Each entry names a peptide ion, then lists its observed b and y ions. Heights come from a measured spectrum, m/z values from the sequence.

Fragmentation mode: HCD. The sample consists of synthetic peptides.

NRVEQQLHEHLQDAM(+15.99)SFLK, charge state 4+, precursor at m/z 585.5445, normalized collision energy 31
147.11, 28 [y1]
260.20, 15 [y2]
271.15, 6 [b2]
314.16, 12 [b5 2+]
356.69, 3 [y6 2+]
370.22, 7 [b3]
378.19, 8 [b6 2+]
407.27, 5 [y3]
424.55, 8 [b10 3+]
434.74, 2 [b7 2+]
462.24, 4 [b11 3+]
478.23, 5 [y8 2+]
491.24, 5 [y12 3+]
494.30, 14 [y4]
499.26, 35 [b4]
503.26, 10 [b8 2+]
504.93, 27 [b12 3+]
528.93, 3 [y13 3+]
534.77, 6 [y9 2+]
543.27, 56 [b13 3+]
566.95, 27 [b14 3+]
567.79, 25 [b9 2+]
603.30, 4 [y10 2+]
614.31, 6 [y15 3+]
615.96, 19 [b15 3+]
627.32, 29 [b5]
636.32, 100 [b10 2+]
641.33, 13 [y5]
644.97, 10 [b16 3+]
667.82, 4 [y11 2+]
692.86, 32 [b11 2+]
712.37, 16 [y6]
736.35, 23 [y12 2+]
755.38, 24 [b6]
756.89, 8 [b12 2+]
792.90, 11 [y13 2+]
814.40, 17 [b13 2+]
827.40, 39 [y7]
849.92, 13 [b14 2+]
856.92, 2 [y14 2+]
868.46, 12 [b7]
920.95, 1 [y15 2+]
923.44, 4 [b15 2+]
955.46, 10 [y8]
966.95, 6 [b16 2+]
1005.52, 5 [b8]
1068.54, 2 [y9]
1134.57, 8 [b9]
1205.60, 1 [y10]

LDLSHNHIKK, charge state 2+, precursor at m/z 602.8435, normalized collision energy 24
147.11, 19 [y1]
229.12, 8 [b2]
275.21, 21 [y2]
342.20, 4 [b3]
388.29, 6 [y3]
429.23, 2 [b4]
432.25, 7 [y7 2+]
465.74, 2 [b8 2+]
488.79, 100 [y8 2+]
525.35, 6 [y4]
529.79, 45 [b9 2+]
546.30, 19 [y9 2+]
566.29, 5 [b5]
639.39, 10 [y5]
680.34, 6 [b6]
776.45, 12 [y6]
817.40, 10 [b7]
863.48, 13 [y7]
930.48, 28 [b8]
976.57, 2 [y8]
1058.57, 15 [b9]

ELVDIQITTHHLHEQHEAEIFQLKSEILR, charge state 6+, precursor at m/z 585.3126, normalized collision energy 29
175.12, 34 [y1]
243.13, 51 [b2]
249.16, 27 [y6 3+]
288.20, 10 [y2]
373.23, 20 [y6 2+]
401.29, 15 [y3]
429.77, 10 [y7 2+]
457.23, 28 [b4]
493.80, 12 [y8 2+]
513.28, 7 [b13 3+]
530.33, 12 [y4]
567.34, 54 [y9 2+]
570.31, 23 [b5]
571.65, 28 [y14 3+]
617.36, 100 [y5]
623.88, 27 [y10 2+]
657.35, 19 [y16 3+]
688.40, 29 [y11 2+]
698.37, 26 [b6]
723.92, 41 [y12 2+]
740.73, 16 [y18 3+]
745.46, 37 [y6]
786.42, 42 [y19 3+]
788.44, 41 [y13 2+]
858.54, 20 [y7]
865.79, 14 [y21 3+]
899.47, 34 [y22 3+]

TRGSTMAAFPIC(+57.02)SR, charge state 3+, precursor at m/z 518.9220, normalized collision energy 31
175.12, 4 [y1]
262.15, 2 [y2]
268.14, 1 [y4 2+]
315.18, 2 [b3]
316.66, 38 [y5 2+]
353.17, 4 [b7 2+]
388.69, 3 [b8 2+]
390.20, 6 [y6 2+]
402.21, 1 [b4]
422.18, 13 [y3]
503.26, 3 [b5]
535.27, 13 [y4]
632.32, 100 [y5]
634.30, 13 [b6]
705.33, 21 [b7]
727.36, 1 [y13 2+]
776.37, 53 [b8]
779.39, 10 [y6]
850.42, 4 [y7]
921.46, 2 [y8]
923.44, 11 [b9]

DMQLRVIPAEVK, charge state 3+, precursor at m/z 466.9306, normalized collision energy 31
147.11, 19 [y1]
246.18, 31 [y2]
247.07, 11 [b2]
272.16, 20 [y5 2+]
322.66, 18 [b5 2+]
372.20, 3 [b6 2+]
375.13, 4 [b3]
375.22, 5 [y3]
446.26, 11 [y4]
456.29, 7 [y8 2+]
512.83, 21 [y9 2+]
543.31, 100 [y5]
576.86, 75 [y10 2+]
642.38, 7 [y11 2+]
644.32, 41 [b5]
656.40, 3 [y6]
743.39, 54 [b6]
755.47, 2 [y7]
856.47, 9 [b7]

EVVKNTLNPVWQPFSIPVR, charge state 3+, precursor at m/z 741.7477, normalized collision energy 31
175.12, 7 [y1]
186.12, 3 [y3 2+]
229.12, 9 [b2]
371.24, 16 [y3]
408.24, 13 [y7 2+]
449.75, 9 [b8 2+]
484.32, 4 [y4]
498.28, 10 [b9 2+]
547.81, 2 [b10 2+]
570.32, 2 [b5]
571.36, 12 [y5]
640.85, 5 [b11 2+]
663.37, 2 [y11 2+]
671.37, 4 [b6]
718.42, 8 [y6]
753.41, 2 [b13 2+]
815.48, 100 [y7]
898.50, 33 [b8]
943.54, 20 [y8]
1094.62, 14 [b10]
1129.62, 37 [y9]

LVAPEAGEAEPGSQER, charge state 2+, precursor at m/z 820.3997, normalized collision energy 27
213.16, 17 [b2]
284.20, 9 [b3]
581.33, 5 [b6]
673.33, 40 [y6]
678.80, 100 [y13 2+]
714.32, 43 [y14 2+]
802.37, 21 [y7]
873.41, 13 [y8]
1002.45, 5 [y9]
1059.47, 21 [y10]
1130.51, 13 [y11]
1356.60, 19 [y13]
1427.64, 9 [y14]

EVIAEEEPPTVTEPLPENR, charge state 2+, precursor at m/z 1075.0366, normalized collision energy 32
175.12, 3 [y1]
229.12, 26 [b2]
289.16, 11 [y2]
342.20, 16 [b3]
413.24, 9 [b4]
515.26, 29 [y4]
542.28, 8 [b5]
671.32, 7 [b6]
675.36, 52 [y12 2+]
725.39, 44 [y6]
800.37, 3 [b7]
854.44, 11 [y7]
955.48, 22 [y8]
1054.55, 3 [y9]
1155.60, 3 [y10]
1252.65, 16 [y11]
1349.71, 100 [y12]
1478.75, 8 [y13]
1607.79, 3 [y14]

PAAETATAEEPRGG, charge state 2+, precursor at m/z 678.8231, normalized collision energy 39
169.10, 88 [b2]
240.13, 58 [b3]
289.16, 2 [y3]
386.21, 100 [y4]
470.22, 5 [b5]
515.26, 18 [y5]
541.26, 2 [b6]
644.30, 12 [y6]
715.34, 23 [y7]
816.38, 36 [y8]
887.42, 39 [y9]
988.47, 45 [y10]
1117.51, 21 [y11]
1188.55, 38 [y12]
1259.59, 23 [y13]